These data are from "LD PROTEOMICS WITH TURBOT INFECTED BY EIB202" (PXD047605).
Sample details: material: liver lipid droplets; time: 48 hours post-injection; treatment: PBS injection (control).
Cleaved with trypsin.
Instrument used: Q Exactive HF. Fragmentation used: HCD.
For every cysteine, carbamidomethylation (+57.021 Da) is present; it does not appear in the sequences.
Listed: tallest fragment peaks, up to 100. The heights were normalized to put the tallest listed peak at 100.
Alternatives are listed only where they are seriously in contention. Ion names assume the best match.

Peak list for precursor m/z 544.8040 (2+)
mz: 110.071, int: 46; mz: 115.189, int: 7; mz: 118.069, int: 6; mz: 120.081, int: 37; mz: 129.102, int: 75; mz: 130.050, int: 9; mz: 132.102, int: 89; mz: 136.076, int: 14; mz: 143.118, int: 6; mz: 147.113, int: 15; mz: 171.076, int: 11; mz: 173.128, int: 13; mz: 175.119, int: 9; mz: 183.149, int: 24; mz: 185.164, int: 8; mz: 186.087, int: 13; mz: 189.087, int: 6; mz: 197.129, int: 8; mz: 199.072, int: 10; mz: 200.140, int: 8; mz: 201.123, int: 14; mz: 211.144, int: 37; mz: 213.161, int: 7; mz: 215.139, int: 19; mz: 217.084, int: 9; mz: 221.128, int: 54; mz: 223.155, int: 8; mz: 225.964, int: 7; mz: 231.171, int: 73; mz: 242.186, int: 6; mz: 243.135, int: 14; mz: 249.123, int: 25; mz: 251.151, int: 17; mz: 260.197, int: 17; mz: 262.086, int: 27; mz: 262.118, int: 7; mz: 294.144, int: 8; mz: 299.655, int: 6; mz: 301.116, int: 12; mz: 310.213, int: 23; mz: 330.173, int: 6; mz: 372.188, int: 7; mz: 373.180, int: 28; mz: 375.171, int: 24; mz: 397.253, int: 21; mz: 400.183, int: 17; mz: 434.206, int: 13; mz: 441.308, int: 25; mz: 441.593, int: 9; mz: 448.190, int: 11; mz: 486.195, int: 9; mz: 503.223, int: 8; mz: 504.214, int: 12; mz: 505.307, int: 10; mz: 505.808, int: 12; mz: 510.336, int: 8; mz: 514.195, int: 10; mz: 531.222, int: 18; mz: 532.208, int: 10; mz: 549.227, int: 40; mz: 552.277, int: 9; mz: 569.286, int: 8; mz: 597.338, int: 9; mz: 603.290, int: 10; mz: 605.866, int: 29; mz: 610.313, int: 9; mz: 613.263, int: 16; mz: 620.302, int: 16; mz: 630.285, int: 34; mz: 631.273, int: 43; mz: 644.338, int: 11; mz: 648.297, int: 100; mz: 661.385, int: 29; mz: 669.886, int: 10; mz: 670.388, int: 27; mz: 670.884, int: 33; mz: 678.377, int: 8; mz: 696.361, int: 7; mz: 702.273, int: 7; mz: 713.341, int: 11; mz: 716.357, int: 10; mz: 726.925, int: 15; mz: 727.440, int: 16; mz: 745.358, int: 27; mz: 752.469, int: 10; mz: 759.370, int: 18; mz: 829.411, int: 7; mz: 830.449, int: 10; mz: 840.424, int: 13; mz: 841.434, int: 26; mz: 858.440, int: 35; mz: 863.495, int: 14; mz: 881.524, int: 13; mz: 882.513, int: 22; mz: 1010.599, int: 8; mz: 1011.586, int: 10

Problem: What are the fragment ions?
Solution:
- 120.081: Imm-F
- 132.102: y1
- 213.161: y2-H2O
- 221.128: a2
- 231.171: y2
- 249.123: b2
- 301.116: int(NAD)
- 310.213: int(VPL)
- 400.183: int(NADV)
- 434.206: b4
- 441.308: y4
- 531.222: b5-H2O
- 532.208: b5-NH3
- 549.227: b5
- 620.302: a6
- 630.285: b6-H2O
- 631.273: b6-NH3
- 648.297: b6
- 745.358: b7
- 840.424: b8-H2O
- 858.440: b8

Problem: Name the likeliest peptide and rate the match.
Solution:
- TFNADVPLVL	almost certain

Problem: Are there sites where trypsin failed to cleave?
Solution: It has none.